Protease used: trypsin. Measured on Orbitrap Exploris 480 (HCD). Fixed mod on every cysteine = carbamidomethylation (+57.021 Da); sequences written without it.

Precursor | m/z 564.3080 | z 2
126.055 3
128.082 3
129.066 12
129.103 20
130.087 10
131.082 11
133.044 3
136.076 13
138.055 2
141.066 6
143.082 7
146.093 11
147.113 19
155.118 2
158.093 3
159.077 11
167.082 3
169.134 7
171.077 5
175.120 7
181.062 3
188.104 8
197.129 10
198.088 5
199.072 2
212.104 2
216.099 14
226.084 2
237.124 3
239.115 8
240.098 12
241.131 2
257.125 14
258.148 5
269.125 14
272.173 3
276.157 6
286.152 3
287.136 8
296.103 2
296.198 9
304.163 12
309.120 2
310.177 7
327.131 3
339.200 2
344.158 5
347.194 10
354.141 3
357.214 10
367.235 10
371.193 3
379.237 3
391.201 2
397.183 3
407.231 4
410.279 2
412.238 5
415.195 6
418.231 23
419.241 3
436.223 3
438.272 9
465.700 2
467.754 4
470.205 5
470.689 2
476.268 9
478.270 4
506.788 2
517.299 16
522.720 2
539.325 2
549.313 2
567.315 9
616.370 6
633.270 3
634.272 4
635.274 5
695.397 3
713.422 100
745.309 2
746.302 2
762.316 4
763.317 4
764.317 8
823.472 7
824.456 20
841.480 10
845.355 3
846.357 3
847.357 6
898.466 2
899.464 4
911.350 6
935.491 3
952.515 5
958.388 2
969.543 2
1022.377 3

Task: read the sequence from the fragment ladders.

For the precursor at m/z 564.3080 in charge state 2+, the neutral mass is 1126.601 Da.

y series | from C-terminus | start H2O + H+ (19.018):
y1 147.113: +128.095 = K
y2 276.157: +129.044 = E
y3 347.194: +71.037 = A
y4 418.231: +71.037 = A
y5 517.299: +99.068 = V
y6 616.370: +99.071 = V
y7 713.422: +97.052 = P
y8 841.480: +128.058 = Q
y9 969.543: +128.063 = Q
Delta (MH+ - last y): 158.07 = a gap that fits A + S, or G + T (order open)

b-ion series, N-terminus onward, starting at 1.007 (a proton):
b2 159.077: +158.070 = a gap that fits A + S, or G + T (order open)
b3 287.136: +128.059 = Q
b4 415.195: +128.059 = Q

Reading, N- to C-terminus: [gap 158.070]QQPVVAAEK (unresolved stretches are given as masses).

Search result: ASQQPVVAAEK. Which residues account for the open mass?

AS accounts for the 158.070 gap (calc. 158.069).
Calculated mass 1126.598 Da; observed 1126.601 Da.

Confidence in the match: 0.99
Explained peaks: 129.103 = y1-H2O, 130.087 = y1-NH3, 131.082 = a2, 141.066 = b2-H2O, 143.082 = int. AA, 147.113 = y1, 159.077 = b2, 169.134 = int. PV-CO, 188.104 = int. SQ-CO, 197.129 = int. PV, 198.088 = int. SQ-H2O, 216.099 = int. SQ, 257.125 = int. QQ, 258.148 = y2-H2O, 269.125 = b3-H2O, 276.157 = y2, 287.136 = b3, 296.198 = int. PVV, 344.158 = int. SQQ, 347.194 = y3, 357.214 = y7++, 367.235 = int. PVVA, 371.193 = int. VAAE, 397.183 = b4-H2O, 412.238 = y8-H2O++, 415.195 = b4, 418.231 = y4, 438.272 = int. PVVAA, 476.268 = y9-H2O++, 517.299 = y5, 567.315 = int. PVVAAE, 616.370 = y6, 713.422 = y7, 823.472 = y8-H2O, 824.456 = y8-NH3, 841.480 = y8, 952.515 = y9-NH3, 969.543 = y9